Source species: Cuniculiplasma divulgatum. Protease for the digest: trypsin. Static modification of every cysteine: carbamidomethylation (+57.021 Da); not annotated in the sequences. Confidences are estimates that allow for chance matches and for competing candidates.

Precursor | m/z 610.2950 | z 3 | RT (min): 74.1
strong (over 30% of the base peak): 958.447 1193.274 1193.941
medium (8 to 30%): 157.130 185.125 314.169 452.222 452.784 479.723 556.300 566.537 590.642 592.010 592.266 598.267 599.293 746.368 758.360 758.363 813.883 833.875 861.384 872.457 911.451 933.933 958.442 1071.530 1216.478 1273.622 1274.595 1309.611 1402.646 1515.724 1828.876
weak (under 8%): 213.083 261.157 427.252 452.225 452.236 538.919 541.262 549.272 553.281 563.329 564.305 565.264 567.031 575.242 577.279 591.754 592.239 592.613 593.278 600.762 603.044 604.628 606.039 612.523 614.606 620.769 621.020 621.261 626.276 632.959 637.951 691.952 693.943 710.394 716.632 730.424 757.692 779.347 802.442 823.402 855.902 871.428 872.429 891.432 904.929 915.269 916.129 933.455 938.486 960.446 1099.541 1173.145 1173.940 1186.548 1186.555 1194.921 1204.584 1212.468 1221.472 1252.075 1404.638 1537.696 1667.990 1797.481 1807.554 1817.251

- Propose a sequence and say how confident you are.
  - AIELESDIPDFFYNR: 99%

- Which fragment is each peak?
  185.125 = b2, 314.169 = b3, 427.252 = b4, 452.225 = y3, 479.723 = y7^2, 556.300 = b5, 599.293 = y4, 604.628 = precursor-NH3^3, 746.368 = y5, 758.360 = b7, 813.883 = y13-H2O^2, 861.384 = y6, 871.428 = b8, 958.442 = y7, 1071.530 = y8, 1186.555 = y9, 1402.646 = y11, 1515.724 = y12, 1828.876 = precursor

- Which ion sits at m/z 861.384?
  It is y6 at m/z 861.384: the last 6 residues (DFFYNR), charge 1+.

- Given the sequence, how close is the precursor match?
  Calculation gives m/z 610.2966, hence an error of -2.6 ppm.

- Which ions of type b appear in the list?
  b2, b3, b4, b5, b7 and b8.